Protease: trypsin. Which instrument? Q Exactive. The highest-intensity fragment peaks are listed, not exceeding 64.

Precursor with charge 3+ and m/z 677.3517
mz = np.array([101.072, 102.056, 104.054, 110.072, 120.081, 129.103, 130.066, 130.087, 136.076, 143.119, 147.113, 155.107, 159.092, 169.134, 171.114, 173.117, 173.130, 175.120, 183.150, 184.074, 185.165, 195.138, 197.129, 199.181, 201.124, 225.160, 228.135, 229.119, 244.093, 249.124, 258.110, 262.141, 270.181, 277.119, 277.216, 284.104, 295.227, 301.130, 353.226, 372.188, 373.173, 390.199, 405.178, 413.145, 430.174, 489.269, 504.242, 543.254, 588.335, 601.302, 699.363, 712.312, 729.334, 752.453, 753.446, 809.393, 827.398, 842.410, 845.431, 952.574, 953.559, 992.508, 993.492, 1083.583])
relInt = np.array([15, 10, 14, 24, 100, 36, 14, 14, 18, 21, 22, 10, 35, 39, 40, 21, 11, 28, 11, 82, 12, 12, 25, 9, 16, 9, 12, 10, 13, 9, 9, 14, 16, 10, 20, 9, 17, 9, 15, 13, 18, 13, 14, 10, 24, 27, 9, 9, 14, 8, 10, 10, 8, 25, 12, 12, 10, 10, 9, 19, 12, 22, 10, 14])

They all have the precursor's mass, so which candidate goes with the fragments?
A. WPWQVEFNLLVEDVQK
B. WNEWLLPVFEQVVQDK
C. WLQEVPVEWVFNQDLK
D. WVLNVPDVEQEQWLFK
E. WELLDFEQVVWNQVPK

Result: B, WNEWLLPVFEQVVQDK. Matching the b and y ions to the spectrum gives 2 for A, 11 for B, 1 for C, 1 for D and 1 for E.

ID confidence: 0.99
Fragment ions: Q immonium at 101.072, E immonium at 102.056, F immonium at 120.081, y1-H2O at 129.103, y1-NH3 at 130.087, y1 at 147.113, W immonium at 159.092, y2 at 262.141, b2-NH3 at 284.104, b2 at 301.130, y3-H2O at 372.188, y3-NH3 at 373.173, y3 at 390.199, FEQ internal at 405.178, b3-NH3 at 413.145, b3 at 430.174, y4 at 489.269, NEWL internal at 543.254, y5 at 588.335, PVFEQ internal at 601.302, y6-NH3 at 699.363, b5-NH3 at 712.312, b5 at 729.334, b6 at 842.410, y7 at 845.431, y8 at 992.508